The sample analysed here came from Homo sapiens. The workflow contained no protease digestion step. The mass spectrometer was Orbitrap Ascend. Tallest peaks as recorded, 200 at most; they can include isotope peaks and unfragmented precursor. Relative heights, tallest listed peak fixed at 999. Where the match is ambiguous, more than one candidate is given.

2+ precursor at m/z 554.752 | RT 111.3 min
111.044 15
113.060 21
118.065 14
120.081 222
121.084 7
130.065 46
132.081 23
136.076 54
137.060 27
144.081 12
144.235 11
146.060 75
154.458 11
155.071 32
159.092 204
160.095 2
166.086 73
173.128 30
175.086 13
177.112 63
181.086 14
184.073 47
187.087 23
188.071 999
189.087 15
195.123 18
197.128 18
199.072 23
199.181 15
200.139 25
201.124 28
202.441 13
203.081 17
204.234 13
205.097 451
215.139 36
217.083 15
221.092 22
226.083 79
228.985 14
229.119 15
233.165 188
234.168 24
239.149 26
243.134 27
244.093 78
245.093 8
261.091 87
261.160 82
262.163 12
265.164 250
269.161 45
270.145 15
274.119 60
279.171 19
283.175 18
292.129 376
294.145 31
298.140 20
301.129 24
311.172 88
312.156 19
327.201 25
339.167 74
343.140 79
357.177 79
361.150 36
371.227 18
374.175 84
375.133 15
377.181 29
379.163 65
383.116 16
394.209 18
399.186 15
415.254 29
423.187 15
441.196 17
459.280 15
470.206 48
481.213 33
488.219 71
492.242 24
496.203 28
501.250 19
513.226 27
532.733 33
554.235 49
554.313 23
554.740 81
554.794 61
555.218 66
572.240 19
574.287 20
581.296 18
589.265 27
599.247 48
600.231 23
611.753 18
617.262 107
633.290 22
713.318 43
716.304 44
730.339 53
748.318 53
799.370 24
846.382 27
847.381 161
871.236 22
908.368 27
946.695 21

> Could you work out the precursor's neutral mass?
1107.489 Da, i.e. (m/z − 1.00728) × 2.

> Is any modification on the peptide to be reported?
No, none.

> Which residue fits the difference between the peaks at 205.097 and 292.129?
With a residue mass of 87.032, serine (S) matches the gap of 87.032.

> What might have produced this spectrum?
ENIMEISSW, 0.99

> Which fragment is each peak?
y1 (205.097), y2 (292.129), imm W (159.092), b5 (617.262), IME internal (374.175), b3 (357.177), b2-18 (226.083), b2 (244.093), b3-18 (339.167), b4 (488.219), y3 (379.163), y2-18 (274.119), b6 (730.339), b5-18 (599.247), b4-18 (470.206), b6-17 (713.318), y3-18 (361.150), a5 (589.265), b7-18 (799.370), y4 (492.242), y1-18 (187.087), b5-17 (600.231), imm W isotope (160.095)